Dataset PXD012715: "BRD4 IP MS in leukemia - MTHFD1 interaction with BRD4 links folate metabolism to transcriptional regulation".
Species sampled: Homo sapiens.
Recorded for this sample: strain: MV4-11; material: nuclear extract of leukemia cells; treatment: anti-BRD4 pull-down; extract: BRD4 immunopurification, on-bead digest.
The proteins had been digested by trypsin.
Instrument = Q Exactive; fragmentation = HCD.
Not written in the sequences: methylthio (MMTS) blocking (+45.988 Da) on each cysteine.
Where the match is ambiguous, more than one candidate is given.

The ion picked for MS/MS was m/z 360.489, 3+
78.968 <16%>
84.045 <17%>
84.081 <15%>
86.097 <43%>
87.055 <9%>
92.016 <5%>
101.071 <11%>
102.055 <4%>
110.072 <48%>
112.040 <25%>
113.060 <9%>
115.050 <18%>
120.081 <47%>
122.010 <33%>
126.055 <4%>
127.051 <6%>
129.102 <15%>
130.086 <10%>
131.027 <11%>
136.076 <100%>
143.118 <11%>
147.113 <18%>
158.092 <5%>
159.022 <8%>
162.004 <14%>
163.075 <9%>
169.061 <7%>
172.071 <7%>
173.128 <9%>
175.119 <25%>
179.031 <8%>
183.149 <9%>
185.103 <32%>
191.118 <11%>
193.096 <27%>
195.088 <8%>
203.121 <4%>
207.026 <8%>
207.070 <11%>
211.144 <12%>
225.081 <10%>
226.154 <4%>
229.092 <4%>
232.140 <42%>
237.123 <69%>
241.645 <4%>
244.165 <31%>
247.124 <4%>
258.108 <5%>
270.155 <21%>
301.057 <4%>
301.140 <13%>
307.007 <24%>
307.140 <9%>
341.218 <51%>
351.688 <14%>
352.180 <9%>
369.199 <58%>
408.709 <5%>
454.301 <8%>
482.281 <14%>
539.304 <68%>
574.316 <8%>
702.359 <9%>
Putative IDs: {"CGGGGYGIHGR": "99%"}
Calculated monoisotopic mass: 1078.4437 Da
Explained intensity: 49%
Bonds covered: 8 of 10
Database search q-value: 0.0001
From protein: Keratin, type II cytoskeletal 1b (KRT77, Q7Z794)
Location: 44-54
Neutral mass: 1078.445 Da
Order not shown by the fragments: C1-G2
Fragment annotation: 136.08 (Y immonium), 539.30 (y5), 369.20 (y3), 110.07 (H immonium), 86.10 (L/I immonium), 232.14 (y2), 122.01 (a1), 185.10 (y3(2+)), 175.12 (y1), 270.16 (y5(2+)), 115.05 (internal-GG), 482.28 (y4), 351.69 (y6(2+)), 87.06 (internal-GG-28), 179.03 (a2), 195.09 (internal-HG), 207.03 (b2), 172.07 (internal-GGG), 408.71 (y8(2+)), 158.09 (y1-17), 241.65 (y4(2+)), 229.09 (internal-GGGG)